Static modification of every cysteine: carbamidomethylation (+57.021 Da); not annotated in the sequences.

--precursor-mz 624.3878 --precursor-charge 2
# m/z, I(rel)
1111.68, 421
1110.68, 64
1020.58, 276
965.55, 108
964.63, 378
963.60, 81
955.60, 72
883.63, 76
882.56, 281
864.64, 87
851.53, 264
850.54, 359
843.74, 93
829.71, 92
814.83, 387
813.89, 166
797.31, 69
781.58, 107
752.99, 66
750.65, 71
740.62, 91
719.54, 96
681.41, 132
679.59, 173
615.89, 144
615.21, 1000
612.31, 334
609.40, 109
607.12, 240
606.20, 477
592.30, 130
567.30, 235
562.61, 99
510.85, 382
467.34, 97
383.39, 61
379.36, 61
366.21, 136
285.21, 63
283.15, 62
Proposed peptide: K[Label:13C(6)15N(2)]FLGLTLTPNK[Label:13C(6)15N(2)]
Probability: 0.99
Modified residues: a heavy SILAC label on K1 and a heavy SILAC label on K11; Error: -0.8 ppm; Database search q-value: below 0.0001; Protein match: Glycine betaine transporter 1 (NWMN_1261, A0A0H3K8I4); Position in protein: 505-515; Species: Staphylococcus aureus; Residues the ladder does not order: G4-L5, T6-L7, P9-K11
Ion assignments: y3 = 366.21, b3-18 = 379.36, y4 = 467.34, b5 = 567.30, precursor-18^2 = 615.21, y6 = 681.41, b7 = 781.58, y8 = 851.53, b8-18 = 864.64, b8 = 882.56, b8 iso1 = 883.63, y9 = 964.63, y9 iso1 = 965.55, y10 = 1111.68

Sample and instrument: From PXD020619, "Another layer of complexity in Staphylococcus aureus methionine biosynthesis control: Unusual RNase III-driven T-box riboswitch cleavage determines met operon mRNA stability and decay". The specimen is from Staphylococcus aureus subsp. aureus str. Newman. Conditions of this sample: strain: Newman; material: cells; medium: chemically defined medium without methionine; treatment: methionine addition after methionine deprivation; dose: 10 mM methionine. The digest was prepared with trypsin. MS2 resolution: low (0.5 m/z tolerance).